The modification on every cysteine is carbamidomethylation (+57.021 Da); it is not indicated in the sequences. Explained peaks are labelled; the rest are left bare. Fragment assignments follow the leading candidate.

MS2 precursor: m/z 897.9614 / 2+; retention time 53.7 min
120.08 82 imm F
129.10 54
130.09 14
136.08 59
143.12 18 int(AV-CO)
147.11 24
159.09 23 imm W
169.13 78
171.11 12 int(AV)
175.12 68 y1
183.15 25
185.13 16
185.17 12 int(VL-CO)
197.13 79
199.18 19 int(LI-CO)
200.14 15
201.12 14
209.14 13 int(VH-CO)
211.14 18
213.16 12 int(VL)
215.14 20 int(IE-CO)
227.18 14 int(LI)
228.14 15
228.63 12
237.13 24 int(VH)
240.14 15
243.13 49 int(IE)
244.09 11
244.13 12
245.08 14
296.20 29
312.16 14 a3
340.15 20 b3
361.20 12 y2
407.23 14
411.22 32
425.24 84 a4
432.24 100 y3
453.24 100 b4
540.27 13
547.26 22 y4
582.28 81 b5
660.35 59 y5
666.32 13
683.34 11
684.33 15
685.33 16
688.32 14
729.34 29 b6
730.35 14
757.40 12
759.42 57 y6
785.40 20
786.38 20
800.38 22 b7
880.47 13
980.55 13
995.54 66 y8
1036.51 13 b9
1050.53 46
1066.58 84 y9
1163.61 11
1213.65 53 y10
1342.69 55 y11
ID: [-17.0265]-QDLIEFAVHVLDAWR
How sure: 99%
Molecular formula: C84H123N21O23
Share of listed intensity explained: 61%
Bond coverage: 11 of 14

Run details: Enzyme: trypsin. Instrument: Q Exactive HF, HCD.